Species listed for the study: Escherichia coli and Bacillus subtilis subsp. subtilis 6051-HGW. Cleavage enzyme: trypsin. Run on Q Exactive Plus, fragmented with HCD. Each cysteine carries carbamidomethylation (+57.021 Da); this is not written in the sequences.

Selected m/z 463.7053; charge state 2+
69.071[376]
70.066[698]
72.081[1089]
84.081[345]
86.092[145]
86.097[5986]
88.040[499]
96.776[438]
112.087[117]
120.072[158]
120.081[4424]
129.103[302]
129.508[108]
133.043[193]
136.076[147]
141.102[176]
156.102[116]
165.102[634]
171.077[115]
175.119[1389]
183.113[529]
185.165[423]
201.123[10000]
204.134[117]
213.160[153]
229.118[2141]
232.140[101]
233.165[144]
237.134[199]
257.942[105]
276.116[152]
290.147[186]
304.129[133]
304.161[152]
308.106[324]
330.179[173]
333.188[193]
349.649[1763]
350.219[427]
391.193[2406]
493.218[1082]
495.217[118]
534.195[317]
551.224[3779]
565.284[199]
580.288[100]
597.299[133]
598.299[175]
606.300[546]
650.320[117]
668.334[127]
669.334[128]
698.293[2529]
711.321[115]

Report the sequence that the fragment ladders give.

The precursor sits at m/z 463.7053 with charge 2+, so the neutral mass is 925.396 Da.

y series, reading in from the C-terminus, initial value water plus a proton (19.018):
y1 175.119: +156.101 = R
y2 304.161: +129.042 = E
y3 391.193: +87.032 = S
y4 551.224: +160.031 = C(+57.02)
y5 698.293: +147.069 = F
Intact peptide (MH+) less the final y ion: 228.11 = a mass that would fit D + L/I, or E + V, or M + P

These singly charged ions give only part of the sequence: [228.11]FCSER.

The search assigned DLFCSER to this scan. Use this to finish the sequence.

228.11: DL, 228.111 by calculation
Calculated mass 925.396 Da; observed 925.396 Da.

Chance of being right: 99%
Annotated peaks: immonium L/I (86.097) | a(1) (88.040) | immonium R-NH3 (112.087) | immonium F (120.081) | immonium C(cam) (133.043) | y(1) (175.119) | a(2) (201.123) | b(2) (229.118) | y(4) 2+ (276.116) | y(2) (304.161) | internal FC (308.106) | y(5) 2+ (349.649) | y(3) (391.193) | y(4)-NH3 (534.195) | y(4) (551.224) | y(5) (698.293)
Likely also present: EVRPDAIICTGR, charge 3, m/z 462.91; its peaks: y(2) (232.140) | y(3) (333.188) | y(4) (493.218) | b(5) (597.299) | y(5) (606.300) | b(6) (668.334)